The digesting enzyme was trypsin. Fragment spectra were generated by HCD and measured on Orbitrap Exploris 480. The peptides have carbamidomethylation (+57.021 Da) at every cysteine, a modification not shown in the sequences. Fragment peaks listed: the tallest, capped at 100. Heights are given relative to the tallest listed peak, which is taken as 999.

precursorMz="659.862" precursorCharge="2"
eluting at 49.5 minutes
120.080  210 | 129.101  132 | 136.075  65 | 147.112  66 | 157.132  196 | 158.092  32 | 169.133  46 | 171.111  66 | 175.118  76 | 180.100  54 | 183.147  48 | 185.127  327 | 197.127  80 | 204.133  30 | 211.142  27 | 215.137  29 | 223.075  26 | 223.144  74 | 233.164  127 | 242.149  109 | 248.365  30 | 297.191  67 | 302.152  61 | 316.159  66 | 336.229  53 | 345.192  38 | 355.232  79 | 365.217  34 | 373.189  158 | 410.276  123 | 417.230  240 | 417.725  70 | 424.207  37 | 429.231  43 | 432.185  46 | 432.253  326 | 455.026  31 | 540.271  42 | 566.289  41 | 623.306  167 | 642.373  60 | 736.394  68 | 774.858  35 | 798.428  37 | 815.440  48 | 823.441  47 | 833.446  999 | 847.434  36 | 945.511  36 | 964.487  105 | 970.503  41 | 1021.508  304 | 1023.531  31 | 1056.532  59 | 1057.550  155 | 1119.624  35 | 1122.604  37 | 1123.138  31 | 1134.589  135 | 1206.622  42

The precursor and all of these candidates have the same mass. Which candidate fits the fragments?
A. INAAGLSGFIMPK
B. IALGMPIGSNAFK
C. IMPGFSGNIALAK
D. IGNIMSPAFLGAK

Choice B, IALGMPIGSNAFK. Matches (b and y ions) = 1 for A, 12 for B, 1 for C and 2 for D.

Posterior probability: 0.99
Peak assignments:
* 120.08 = F immonium
* 129.10 = y1-H2O
* 147.11 = y1
* 157.13 = a2
* 171.11 = internal-LG
* 183.15 = internal-PI-CO
* 185.13 = b2
* 211.14 = internal-PI
* 242.15 = internal-ALG
* 302.15 = internal-LGM
* 355.23 = b4
* 365.22 = y3
* 373.19 = internal-ALGM
* 417.23 = y8 2+
* 540.27 = internal-PIGSNA
* 566.29 = y5
* 623.31 = y6
* 736.39 = y7
* 815.44 = y8-H2O
* 833.45 = y8
* 964.49 = y9
* 1021.51 = y10
* 1134.59 = y11